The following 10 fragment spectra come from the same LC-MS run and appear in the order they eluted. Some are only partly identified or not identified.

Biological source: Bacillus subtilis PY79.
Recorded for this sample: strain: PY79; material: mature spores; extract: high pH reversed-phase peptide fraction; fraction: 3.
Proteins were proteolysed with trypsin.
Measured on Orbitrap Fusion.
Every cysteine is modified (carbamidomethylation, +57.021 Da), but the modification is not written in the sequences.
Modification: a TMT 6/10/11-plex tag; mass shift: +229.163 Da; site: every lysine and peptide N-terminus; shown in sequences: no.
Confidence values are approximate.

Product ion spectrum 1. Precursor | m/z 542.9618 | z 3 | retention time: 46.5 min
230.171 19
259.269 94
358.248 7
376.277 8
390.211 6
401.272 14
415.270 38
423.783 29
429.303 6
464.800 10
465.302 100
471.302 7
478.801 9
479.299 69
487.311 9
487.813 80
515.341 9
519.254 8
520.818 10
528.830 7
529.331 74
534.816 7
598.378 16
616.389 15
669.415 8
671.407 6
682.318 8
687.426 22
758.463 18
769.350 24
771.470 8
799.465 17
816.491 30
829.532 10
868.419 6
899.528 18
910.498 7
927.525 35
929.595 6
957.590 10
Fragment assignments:
| m/z | ion |
|---|---|
| 230.171 | cleaved tag |
| 390.211 | y3 |
| 515.341 | b3 |
| 519.254 | y4 |
| 598.378 | b4-H2O |
| 616.389 | b4 |
| 669.415 | b5-H2O |
| 682.318 | y5 |
| 687.426 | b5 |
| 758.463 | b6 |
| 769.350 | y6 |
| 868.419 | y7 |
Proposed peptide: TLATAAVSYESQR with an M+1 precursor - firm, 99%
Molecular formula: C67[13C]4H117N18[15N]O24
Theoretical neutral mass: 1624.8623 Da
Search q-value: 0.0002
Neutral mass: 1625.864 Da (M+1 peak)

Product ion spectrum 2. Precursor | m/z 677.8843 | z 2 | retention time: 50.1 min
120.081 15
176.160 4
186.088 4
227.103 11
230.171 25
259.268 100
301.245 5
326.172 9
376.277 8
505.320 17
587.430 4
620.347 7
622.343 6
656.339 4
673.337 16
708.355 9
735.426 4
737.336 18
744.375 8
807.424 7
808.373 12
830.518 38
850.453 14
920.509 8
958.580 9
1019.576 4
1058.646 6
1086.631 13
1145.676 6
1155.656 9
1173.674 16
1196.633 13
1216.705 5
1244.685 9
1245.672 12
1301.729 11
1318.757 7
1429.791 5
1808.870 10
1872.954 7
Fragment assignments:
| m/z | ion |
|---|---|
| 120.081 | imm. F |
| 230.171 | cleaved tag |
| 376.277 | y1 |
| 505.320 | y2 |
| 620.347 | y3 |
| 622.343 | b4 |
| 735.426 | b5 |
| 850.453 | b6 |
Proposed peptide: GSFTLN[+0.9840]EK - fair, 70%
Neutral mass: 1353.754 Da

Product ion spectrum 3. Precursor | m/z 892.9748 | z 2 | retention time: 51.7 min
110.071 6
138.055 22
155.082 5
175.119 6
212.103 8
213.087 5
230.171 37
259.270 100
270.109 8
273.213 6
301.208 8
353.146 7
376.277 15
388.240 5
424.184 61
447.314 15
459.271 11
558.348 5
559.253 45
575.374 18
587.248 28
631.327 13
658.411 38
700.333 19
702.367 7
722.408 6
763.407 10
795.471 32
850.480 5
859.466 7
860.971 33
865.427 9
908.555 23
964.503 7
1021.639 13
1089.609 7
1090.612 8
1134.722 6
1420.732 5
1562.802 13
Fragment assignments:
| m/z | ion |
|---|---|
| 175.119 | y1 |
| 230.171 | cleaved tag |
| 273.213 | a1 |
| 301.208 | b1 |
| 388.240 | b2 |
| 631.327 | b5 |
| 702.367 | b6 |
| 865.427 | b7 |
| 964.503 | b8 |
| 1089.609 | y11-CH4SO |
| 1090.612 | y11-CH4SO 13C |
Proposed peptide: ASAGDAYVLGTM[+15.9949]GGIR with an M+1 precursor - good, 85%
Molecular formula: C73[13C]4H127N20[15N]O25S
Theoretical neutral mass: 1782.9137 Da
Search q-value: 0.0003
From protein: Bifunctional homocysteine S-methyltransferase/5,10-methylenetetrahydrofolate reductase (yitJ, O06745)
Neutral mass: 1783.935 Da (M+1 peak)

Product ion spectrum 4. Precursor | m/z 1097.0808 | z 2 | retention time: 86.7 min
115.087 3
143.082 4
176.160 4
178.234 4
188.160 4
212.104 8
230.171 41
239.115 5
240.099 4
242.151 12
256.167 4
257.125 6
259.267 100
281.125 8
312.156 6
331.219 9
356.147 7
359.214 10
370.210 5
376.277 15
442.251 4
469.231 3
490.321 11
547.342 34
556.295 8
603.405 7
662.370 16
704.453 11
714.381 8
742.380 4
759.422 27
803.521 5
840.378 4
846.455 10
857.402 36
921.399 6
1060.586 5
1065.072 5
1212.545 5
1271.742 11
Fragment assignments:
| m/z | ion |
|---|---|
| 230.171 | cleaved tag |
| 331.219 | a1 |
| 359.214 | b1 |
| 376.277 | y1 |
| 442.251 | b2-CH4SO |
| 490.321 | y2 |
| 556.295 | b3-CH4SO |
| 603.405 | y3 |
| 704.453 | y4 |
| 803.521 | y5 |
| 857.402 | b5-CH4SO |
| 921.399 | b5 |
| 1212.545 | b8-CH4SO |
| 1271.742 | y9 |
Proposed peptide: EM[+15.9949]NWDPEEIVTLNK with an M+1 precursor - good, 85% / EMNW[+15.9949]DPEEIVTLNK with an M+1 precursor - speculative, 5%
The fragments leave the site open.
Molecular formula: C91[13C]8H156N20[15N]2O31S
Theoretical neutral mass: 2191.1237 Da
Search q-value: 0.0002
From protein: Sulfite reductase [NADPH] flavoprotein alpha-component (cysJ, O32214)
Neutral mass: 2192.147 Da (M+1 peak)

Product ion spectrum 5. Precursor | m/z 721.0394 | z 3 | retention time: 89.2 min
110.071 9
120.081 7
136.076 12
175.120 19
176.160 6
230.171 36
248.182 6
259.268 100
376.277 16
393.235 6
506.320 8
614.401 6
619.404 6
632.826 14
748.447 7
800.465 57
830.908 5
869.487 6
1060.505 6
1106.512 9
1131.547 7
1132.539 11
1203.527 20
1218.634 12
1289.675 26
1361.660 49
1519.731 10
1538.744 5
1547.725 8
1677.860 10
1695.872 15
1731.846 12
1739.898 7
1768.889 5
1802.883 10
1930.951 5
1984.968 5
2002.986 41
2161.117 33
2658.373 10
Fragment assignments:
| m/z | ion |
|---|---|
| 136.076 | imm. Y |
| 175.120 | y1 |
| 230.171 | cleaved tag |
| 393.235 | b1 |
| 506.320 | b2 |
| 614.401 | y6 |
| 619.404 | b3 |
| 800.465 | y8 |
| 1361.660 | b10 |
| 1519.731 | a12 |
| 1547.725 | b12 |
| 1731.846 | b14 |
| 1768.889 | y17 |
| 1802.883 | b15 |
| 2161.117 | precursor |
Proposed peptide: YLIEQYGGADGELAAALR with a sodium ion in place of a proton (+21.982 Da); the site is not settled - tentative, 40%
Neutral mass: 2160.096 Da

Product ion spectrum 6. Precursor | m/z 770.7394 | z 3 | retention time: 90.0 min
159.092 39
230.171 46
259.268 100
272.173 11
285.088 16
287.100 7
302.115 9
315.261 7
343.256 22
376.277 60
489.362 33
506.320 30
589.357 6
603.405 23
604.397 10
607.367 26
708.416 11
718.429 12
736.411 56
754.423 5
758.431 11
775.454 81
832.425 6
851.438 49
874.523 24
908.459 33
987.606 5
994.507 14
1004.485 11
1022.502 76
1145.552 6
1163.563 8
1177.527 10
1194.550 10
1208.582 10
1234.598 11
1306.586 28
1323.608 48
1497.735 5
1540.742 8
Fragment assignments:
| m/z | ion |
|---|---|
| 159.092 | imm. W |
| 230.171 | cleaved tag |
| 287.100 | int DGN |
| 302.115 | int WD |
| 315.261 | a1 |
| 343.256 | b1 |
| 376.277 | y1 |
| 489.362 | y2 |
| 506.320 | b2 |
| 589.357 | b3-H2O |
| 603.405 | y3 |
| 607.367 | b3 |
| 708.416 | a4 |
| 718.429 | y4 |
| 736.411 | b4 |
| 758.431 | y5-NH3 |
| 775.454 | y5 |
| 851.438 | b5 |
| 874.523 | y6 |
| 908.459 | b6 |
| 987.606 | y7 |
| 994.507 | a7 |
| 1004.485 | b7-H2O |
| 1022.502 | b7 |
| 1208.582 | b8 |
| 1306.586 | b9-NH3 |
| 1323.608 | b9 |
Proposed peptide: LYTEDGNWDLVGN[+0.9840]NLK - good, 85% / LYTEDGNWDLVGNN[+0.9840]LK - speculative, 15%
The fragments leave the site open.
Molecular formula: C98[13C]8H162N22[15N]2O33
Theoretical neutral mass: 2309.1945 Da
Precursor mass error: +0.8 ppm
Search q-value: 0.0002
From protein: Catalase X (katX, P94377)
Neutral mass: 2309.196 Da

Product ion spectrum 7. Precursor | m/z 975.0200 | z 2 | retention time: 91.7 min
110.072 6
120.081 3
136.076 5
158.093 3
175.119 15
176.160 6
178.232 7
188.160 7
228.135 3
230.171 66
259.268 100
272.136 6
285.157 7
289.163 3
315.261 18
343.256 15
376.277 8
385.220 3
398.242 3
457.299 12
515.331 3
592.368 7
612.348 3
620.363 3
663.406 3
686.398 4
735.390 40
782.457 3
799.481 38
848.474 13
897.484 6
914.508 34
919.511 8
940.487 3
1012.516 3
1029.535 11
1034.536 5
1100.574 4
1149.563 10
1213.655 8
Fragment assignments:
| m/z | ion |
|---|---|
| 136.076 | imm. Y |
| 158.093 | y1-NH3 |
| 175.119 | y1 |
| 228.135 | int NL |
| 230.171 | cleaved tag |
| 272.136 | y2-NH3 |
| 285.157 | int LGN |
| 289.163 | y2 |
| 315.261 | a1 |
| 343.256 | b1 |
| 385.220 | y3-NH3 |
| 398.242 | int LGNL |
| 457.299 | b2 |
| 515.331 | y4 |
| 592.368 | a3 |
| 612.348 | y5-NH3 |
| 620.363 | b3 |
| 686.398 | y6 |
| 735.390 | b4 |
| 782.457 | y7-NH3 |
| 799.481 | y7 |
| 848.474 | b5 |
| 897.484 | y8-NH3 |
| 914.508 | y8 |
| 919.511 | b6 |
| 1012.516 | y9-NH3 |
| 1029.535 | y9 |
| 1034.536 | b7 |
| 1100.574 | y10 |
| 1149.563 | b8 |
| 1213.655 | y11 |
Proposed peptide: INYDLAN[+0.9840]DLGNLLNR with an M+1 precursor - good, 90%
Molecular formula: C82[13C]4H139N22[15N]O28
Theoretical neutral mass: 1947.0264 Da
From protein: Methionine--tRNA ligase (metG, P37465)
Neutral mass: 1948.025 Da (M+1 peak)

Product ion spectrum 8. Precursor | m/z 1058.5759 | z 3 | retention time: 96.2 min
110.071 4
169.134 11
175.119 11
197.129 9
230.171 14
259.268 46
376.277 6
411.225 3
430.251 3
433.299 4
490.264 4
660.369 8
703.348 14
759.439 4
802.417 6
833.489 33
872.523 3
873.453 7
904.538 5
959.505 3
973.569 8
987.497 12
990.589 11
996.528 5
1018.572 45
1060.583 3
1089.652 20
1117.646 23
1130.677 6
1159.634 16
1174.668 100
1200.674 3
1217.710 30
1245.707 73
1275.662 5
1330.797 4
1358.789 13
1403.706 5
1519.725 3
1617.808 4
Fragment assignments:
| m/z | ion |
|---|---|
| 169.134 | int PV-CO |
| 175.119 | y1 |
| 197.129 | int PV |
| 230.171 | cleaved tag |
| 411.225 | int PVVD |
| 490.264 | y4 |
| 660.369 | y6 |
| 759.439 | y7 |
| 872.523 | y8 |
| 904.538 | b4 |
| 973.569 | y9 |
| 990.589 | a5 |
| 1018.572 | b5 |
| 1089.652 | a6 |
| 1117.646 | b6 |
| 1159.634 | y11 |
| 1174.668 | b7 |
| 1217.710 | a8 |
| 1245.707 | b8 |
| 1330.797 | a9 |
| 1358.789 | b9 |
| 1403.706 | y13 |
| 1617.808 | y15 |
Proposed peptide: MKDANVGAIPVVDEDGETLVGIVTDR with an M+2 precursor - firm, 99%
Molecular formula: C131[13C]8H233N33[15N]2O46S
Theoretical neutral mass: 3170.6899 Da
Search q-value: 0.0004
From protein: Uncharacterized protein YlbB (ylbB, O34682)
Neutral mass: 3172.706 Da (M+2 peak)

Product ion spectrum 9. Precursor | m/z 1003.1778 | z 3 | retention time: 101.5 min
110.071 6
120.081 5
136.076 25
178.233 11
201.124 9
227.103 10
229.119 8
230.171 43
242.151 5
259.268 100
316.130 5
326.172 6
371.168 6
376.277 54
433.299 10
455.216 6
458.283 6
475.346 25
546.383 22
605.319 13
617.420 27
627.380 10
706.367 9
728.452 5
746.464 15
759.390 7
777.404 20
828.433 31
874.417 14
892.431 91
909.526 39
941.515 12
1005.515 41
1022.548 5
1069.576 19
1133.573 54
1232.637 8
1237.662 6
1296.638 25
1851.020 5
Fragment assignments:
| m/z | ion |
|---|---|
| 136.076 | imm. Y |
| 201.124 | int TV |
| 229.119 | int DL |
| 230.171 | cleaved tag |
| 242.151 | int LQ |
| 376.277 | y1 |
| 458.283 | b2 |
| 475.346 | y2 |
| 546.383 | y3 |
| 605.319 | b3 |
| 617.420 | y4 |
| 706.367 | b4 |
| 728.452 | y5-H2O |
| 746.464 | y5 |
| 759.390 | b5-H2O |
| 777.404 | b5 |
| 828.433 | b6-CH4SO |
| 874.417 | b6-H2O |
| 892.431 | b6 |
| 909.526 | y6 |
| 941.515 | b7-CH4SO |
| 1005.515 | b7 |
| 1069.576 | b8-CH4SO |
| 1133.573 | b8 |
| 1232.637 | b9-CH4SO |
| 1237.662 | y9 |
| 1296.638 | b9 |
Proposed peptide: DLM[+15.9949]TADLQYCTVLDNVYEAAVK with an M+1 precursor - firm, 98%
Molecular formula: C126[13C]8H214N28[15N]2O43S2
Theoretical neutral mass: 3005.5132 Da
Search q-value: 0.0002
From protein: Uncharacterized protein YlbB (ylbB, O34682)
Neutral mass: 3006.512 Da (M+1 peak)

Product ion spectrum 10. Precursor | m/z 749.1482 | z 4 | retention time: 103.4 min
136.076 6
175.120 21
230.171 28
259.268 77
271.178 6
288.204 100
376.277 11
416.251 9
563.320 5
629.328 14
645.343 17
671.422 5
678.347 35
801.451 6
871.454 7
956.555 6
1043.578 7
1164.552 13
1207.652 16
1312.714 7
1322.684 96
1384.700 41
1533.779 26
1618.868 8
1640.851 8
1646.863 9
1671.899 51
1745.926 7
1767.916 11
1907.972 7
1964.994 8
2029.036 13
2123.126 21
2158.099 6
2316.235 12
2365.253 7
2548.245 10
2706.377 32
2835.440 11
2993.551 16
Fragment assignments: nothing assigned
Proposed peptide: unidentified
Neutral mass: 2992.564 Da